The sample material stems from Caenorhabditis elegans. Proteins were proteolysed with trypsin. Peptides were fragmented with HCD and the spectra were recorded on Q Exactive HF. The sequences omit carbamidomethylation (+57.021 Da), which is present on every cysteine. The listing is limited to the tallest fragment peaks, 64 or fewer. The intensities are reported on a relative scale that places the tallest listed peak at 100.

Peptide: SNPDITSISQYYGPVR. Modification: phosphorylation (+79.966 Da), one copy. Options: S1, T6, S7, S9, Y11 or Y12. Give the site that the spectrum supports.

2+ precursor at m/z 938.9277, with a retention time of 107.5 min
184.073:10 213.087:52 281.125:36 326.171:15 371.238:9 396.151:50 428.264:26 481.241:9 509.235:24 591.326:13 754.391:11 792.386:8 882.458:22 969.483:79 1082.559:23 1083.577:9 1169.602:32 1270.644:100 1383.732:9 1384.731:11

The modification is located at S1, i.e. S(+79.97)NPDITSISQYYGPVR. Agreement with y11+ at 1270.644 and y12+ at 1383.732 is found for S1 but not for T6. y10+ at 1169.602, y11+ at 1270.644 and y12+ at 1383.732 will fit S1 but will not fit S7. The ions y8+ at 969.483, y10+ at 1169.602 and y11+ at 1270.644 fit S1 and not S9.

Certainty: 99%
Peak identities: 1270.644 y11+, 969.483 y8+, 213.087 internal PD, 396.151 b4-H3PO4+, 281.125 b3-H3PO4+, 1169.602 y10+, 428.264 y4+, 509.235 b5-H3PO4+, 1082.559 y9+, 882.458 y7+, 326.171 internal PDI, 591.326 y5+, 754.391 y6+, 1384.731 y12+ isotope, 184.073 b2-H3PO4+, 1383.732 y12+, 371.238 y3+